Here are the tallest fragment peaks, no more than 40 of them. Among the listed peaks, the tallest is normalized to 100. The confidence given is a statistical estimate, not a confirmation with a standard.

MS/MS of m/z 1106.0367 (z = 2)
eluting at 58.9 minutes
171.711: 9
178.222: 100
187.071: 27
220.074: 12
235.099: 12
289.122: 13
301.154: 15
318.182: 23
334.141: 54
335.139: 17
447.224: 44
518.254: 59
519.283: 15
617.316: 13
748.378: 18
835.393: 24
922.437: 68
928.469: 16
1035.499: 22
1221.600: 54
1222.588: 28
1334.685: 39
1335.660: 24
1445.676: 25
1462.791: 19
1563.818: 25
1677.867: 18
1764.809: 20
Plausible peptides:
  GEFLSNTQLDALSSMVAEGNK	high, 99%
Modified residues: none; Molecular formula: C93H151N25O35S; Calculated mass: 2210.0525 Da; Precursor error: +2.9 ppm; Bonds covered: 12 of 20; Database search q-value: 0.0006; Measured neutral mass: 2210.059 Da
Assigned peaks: 922.437 is y9, 518.254 is y5, 334.141 is b3, 1221.600 is y12, 447.224 is b4, 1334.685 is y13, 187.071 is b2, 1445.676 is b14-H2O, 835.393 is y8, 318.182 is y3, 1035.499 is y10, 1764.809 is y17, 748.378 is y7, 301.154 is y3-NH3, 617.316 is y6

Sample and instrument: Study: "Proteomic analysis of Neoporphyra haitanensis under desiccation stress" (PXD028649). Sample from Pyropia haitanensis. Sample conditions: material: thalli; treatment: hydrated (control). The proteins underwent trypsin digestion. Mass spectrometer Orbitrap Fusion Lumos, fragmentation HCD.